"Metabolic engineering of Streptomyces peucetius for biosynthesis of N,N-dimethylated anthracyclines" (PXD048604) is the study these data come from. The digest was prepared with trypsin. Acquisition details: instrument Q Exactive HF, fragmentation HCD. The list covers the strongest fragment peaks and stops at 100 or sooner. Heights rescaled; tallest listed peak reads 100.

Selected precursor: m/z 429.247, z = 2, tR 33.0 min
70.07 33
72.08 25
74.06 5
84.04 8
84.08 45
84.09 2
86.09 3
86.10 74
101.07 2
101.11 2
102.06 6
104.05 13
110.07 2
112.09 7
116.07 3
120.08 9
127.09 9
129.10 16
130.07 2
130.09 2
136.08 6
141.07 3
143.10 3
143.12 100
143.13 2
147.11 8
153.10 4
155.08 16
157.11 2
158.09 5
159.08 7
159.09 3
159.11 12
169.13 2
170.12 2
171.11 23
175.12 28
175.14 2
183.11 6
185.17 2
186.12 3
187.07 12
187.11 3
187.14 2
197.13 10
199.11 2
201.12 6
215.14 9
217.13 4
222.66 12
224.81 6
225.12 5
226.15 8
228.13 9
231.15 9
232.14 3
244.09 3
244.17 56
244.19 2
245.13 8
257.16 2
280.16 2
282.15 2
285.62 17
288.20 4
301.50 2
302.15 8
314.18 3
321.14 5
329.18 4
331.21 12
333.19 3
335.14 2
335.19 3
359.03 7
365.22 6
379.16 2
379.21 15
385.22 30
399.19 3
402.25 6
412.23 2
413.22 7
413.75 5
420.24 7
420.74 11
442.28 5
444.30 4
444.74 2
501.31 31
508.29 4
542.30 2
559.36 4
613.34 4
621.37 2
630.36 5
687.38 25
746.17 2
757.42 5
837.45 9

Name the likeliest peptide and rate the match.
#1 GLGEGLGVR, probability 99%

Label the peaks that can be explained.
Imm-V = 72.08 | Imm-E-H2O = 84.04 | Imm-L/I = 86.10 | Imm-E = 102.06 | Imm-R-NH3 = 112.09 | a2 = 143.12 | b2-H2O = 153.10 | y1-H2O = 157.11 | y1-NH3 = 158.09 | b2 = 171.11 | y1 = 175.12 | b3 = 228.13 | internal GEG = 244.09 | y2-NH3 = 257.16 | y3-NH3 = 314.18 | y3 = 331.21 | y7-H2O(2+) = 335.19 | precursor-H2O(2+) = 420.24 | y4 = 444.30 | y5 = 501.31 | y6 = 630.36 | y7 = 687.38

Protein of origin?
tRNA threonylcarbamoyladenosine biosynthesis protein TsaE (tsaE, A0ABY6IA26), residues 59 to 67.

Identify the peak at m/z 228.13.
It is b3 at m/z 228.13: the first 3 residues (GLG), charge 1+.

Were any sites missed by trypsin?
No.